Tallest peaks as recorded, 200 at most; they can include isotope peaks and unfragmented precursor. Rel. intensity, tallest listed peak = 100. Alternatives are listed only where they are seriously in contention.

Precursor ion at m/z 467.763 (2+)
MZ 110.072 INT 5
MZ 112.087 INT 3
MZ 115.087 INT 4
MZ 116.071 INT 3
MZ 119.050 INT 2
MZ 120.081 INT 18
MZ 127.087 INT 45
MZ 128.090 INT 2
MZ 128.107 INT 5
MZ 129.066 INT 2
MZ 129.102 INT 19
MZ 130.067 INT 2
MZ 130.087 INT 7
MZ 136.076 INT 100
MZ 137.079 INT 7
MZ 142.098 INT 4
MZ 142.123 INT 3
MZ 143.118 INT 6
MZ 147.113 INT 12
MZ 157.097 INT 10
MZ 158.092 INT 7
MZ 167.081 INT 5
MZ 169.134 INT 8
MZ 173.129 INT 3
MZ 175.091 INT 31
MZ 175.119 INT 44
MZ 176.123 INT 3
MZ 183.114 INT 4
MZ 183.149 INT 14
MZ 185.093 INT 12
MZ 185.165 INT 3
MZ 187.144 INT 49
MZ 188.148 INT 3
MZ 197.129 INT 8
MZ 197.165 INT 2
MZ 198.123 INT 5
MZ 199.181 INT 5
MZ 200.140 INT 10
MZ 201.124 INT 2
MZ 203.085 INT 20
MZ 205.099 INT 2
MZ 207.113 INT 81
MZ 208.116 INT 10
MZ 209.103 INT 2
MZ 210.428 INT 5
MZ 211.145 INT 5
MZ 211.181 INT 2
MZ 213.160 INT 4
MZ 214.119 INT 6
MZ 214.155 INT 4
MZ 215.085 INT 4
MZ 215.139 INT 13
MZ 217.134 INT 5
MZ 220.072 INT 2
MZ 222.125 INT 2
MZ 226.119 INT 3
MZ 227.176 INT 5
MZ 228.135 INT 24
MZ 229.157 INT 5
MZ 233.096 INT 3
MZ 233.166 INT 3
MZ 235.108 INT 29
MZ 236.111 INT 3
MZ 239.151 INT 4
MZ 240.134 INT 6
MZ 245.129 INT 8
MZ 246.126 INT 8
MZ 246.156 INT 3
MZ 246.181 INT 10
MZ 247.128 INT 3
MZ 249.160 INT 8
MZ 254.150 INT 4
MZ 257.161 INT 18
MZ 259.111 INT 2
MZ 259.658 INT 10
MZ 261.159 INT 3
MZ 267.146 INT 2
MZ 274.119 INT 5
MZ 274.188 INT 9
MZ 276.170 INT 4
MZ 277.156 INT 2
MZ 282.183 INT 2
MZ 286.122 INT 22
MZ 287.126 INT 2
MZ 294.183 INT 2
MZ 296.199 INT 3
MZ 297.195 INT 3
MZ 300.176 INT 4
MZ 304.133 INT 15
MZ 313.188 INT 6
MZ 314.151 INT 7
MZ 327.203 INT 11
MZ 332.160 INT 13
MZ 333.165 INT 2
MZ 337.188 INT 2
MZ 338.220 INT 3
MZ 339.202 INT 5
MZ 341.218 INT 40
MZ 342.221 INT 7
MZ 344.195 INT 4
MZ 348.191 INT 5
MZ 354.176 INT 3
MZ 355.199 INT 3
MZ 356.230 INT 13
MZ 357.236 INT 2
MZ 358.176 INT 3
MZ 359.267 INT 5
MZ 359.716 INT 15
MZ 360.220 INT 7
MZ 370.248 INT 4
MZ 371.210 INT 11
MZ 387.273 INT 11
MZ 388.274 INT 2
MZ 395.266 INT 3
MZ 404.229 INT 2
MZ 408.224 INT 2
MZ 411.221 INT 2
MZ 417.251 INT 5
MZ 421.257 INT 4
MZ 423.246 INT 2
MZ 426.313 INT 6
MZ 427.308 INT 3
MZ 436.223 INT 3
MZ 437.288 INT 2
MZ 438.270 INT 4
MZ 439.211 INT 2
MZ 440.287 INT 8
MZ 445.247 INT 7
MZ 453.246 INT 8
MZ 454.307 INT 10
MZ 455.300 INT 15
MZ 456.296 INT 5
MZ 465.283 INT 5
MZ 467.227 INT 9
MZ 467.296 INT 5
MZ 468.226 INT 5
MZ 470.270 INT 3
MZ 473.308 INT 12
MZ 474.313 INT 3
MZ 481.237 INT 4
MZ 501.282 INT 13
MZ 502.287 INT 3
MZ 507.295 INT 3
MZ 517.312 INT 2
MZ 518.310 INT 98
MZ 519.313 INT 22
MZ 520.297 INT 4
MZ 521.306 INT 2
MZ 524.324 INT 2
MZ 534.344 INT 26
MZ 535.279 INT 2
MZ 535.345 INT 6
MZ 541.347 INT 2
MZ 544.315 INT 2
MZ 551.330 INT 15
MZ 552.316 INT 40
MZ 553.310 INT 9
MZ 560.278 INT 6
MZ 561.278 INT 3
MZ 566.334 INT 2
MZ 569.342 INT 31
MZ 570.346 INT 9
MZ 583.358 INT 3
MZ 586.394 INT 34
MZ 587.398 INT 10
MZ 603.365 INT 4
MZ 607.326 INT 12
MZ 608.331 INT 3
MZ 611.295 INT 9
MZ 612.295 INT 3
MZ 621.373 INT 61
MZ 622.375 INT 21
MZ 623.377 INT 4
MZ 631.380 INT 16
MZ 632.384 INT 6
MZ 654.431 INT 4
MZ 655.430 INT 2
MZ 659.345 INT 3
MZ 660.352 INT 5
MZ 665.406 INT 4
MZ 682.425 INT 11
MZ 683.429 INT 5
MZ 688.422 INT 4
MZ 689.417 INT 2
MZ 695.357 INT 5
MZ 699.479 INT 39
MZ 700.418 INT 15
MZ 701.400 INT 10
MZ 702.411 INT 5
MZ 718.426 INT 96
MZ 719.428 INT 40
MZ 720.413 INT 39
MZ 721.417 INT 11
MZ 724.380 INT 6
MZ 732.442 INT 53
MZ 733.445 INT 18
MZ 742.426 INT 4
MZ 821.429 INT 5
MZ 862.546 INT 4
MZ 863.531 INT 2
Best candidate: YAPKAASAR [very low, 30%] / TNSISRQK via the M+1 peak [very low, 5%]
The evidence is split between these peptides.
Ion assignments under the best match: 112.087 is imm(R-17), 136.076 is imm(Y), 137.079 is imm(Y)+i, 158.092 is y1-17, 175.119 is y1, 176.123 is y1+i, 207.113 is a2, 208.116 is a2+i, 235.108 is b2, 236.111 is b2+i, 246.156 is y2, 314.151 is b3-18, 332.160 is b3, 333.165 is b3+i, 404.229 is y4, 603.365 is y6, 700.418 is y7
Likely also present: KQVVNIPSFIVR, 3+, precursor 467.29. Ions: 257.161 is b2, 274.188 is y2, 356.230 is b3, 387.273 is y3, 455.300 is b4, 569.342 is b5, 621.373 is y5, 682.425 is b6, 718.426 is y6

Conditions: Organism: Homo sapiens. Sample conditions: strain: HEK293T; material: cells; treatment: bait: NME4. The protease here was trypsin. How were the spectra acquired? On Q Exactive HF, using HCD.